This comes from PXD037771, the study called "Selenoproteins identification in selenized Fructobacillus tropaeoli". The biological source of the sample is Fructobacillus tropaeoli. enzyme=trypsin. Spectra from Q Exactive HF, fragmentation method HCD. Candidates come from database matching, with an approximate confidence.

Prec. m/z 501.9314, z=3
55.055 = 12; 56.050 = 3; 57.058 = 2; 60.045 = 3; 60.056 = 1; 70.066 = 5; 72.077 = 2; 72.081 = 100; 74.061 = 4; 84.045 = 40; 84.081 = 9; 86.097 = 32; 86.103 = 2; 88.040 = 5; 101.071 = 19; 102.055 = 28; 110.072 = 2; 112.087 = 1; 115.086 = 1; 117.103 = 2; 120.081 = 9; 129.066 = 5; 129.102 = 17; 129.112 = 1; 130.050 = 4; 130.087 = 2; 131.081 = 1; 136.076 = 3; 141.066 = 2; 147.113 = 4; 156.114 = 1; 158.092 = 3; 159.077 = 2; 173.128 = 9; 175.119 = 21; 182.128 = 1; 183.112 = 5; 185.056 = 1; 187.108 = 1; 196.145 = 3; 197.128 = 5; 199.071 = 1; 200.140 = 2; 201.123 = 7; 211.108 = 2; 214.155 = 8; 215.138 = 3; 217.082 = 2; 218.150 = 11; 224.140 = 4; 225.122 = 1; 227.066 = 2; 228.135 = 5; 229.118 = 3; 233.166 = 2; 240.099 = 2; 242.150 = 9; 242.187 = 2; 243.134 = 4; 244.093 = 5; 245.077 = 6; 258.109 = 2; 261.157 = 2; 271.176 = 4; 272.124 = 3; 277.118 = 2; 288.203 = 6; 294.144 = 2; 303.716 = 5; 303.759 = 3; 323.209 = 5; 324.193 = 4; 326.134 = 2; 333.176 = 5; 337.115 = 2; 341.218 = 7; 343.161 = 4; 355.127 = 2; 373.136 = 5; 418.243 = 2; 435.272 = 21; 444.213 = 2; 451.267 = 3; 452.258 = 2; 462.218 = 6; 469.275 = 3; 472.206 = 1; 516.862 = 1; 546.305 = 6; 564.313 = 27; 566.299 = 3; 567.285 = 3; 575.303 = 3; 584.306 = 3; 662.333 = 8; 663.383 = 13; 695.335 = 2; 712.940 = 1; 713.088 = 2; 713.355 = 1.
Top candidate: QIVQDEQVEFIR 0.99
Elemental formula: C66H106N18O22; Cleavages seen: 9 of 11; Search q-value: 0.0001; Protein: Glutamine synthetase (FTRO_0021440, A0A3F3GY18); Location: 13-24
What each peak is: 72.081 (immonium V) | 84.045 (immonium E-H2O) | 86.097 (immonium L/I) | 102.055 (immonium E) | 564.313 (y_4) | 435.272 (y_3) | 175.119 (y_1) | 101.071 (a_1) | 663.383 (y_5) | 242.150 (b_2) | 120.081 (immonium F) | 214.155 (a_2) | 341.218 (b_3) | 201.123 (internal-VE-CO) | 546.305 (y_4-H2O) | 288.203 (y_2) | 245.077 (internal-DE) | 88.040 (immonium D) | 228.135 (internal-VQ) | 244.093 (internal-QD) | 323.209 (b_3-H2O) | 373.136 (internal-QDE) | 343.161 (internal-VQD) | 271.176 (y_2-NH3) | 224.140 (b_2-H2O) | 324.193 (b_3-NH3) | 584.306 (b_5) | 451.267 (b_4-H2O) | 158.092 (y_1-NH3) | 469.275 (b_4) | 229.118 (internal-VE) | 200.140 (internal-VQ-CO) | 240.099 (internal-EQ-H2O) | 695.335 (b_6-H2O) | 211.108 (internal-VE-H2O) | 227.066 (internal-DE-H2O) | 355.127 (internal-QDE-H2O) | 277.118 (internal-EF) | 418.243 (y_3-NH3) | 233.166 (internal-FI-CO) | 217.082 (internal-DE-CO) | 261.157 (internal-FI) | 258.109 (internal-EQ) | 225.122 (b_2-NH3) | 472.206 (internal-VQDE) | 129.112 (immonium R) | 112.087 (immonium R-NH3)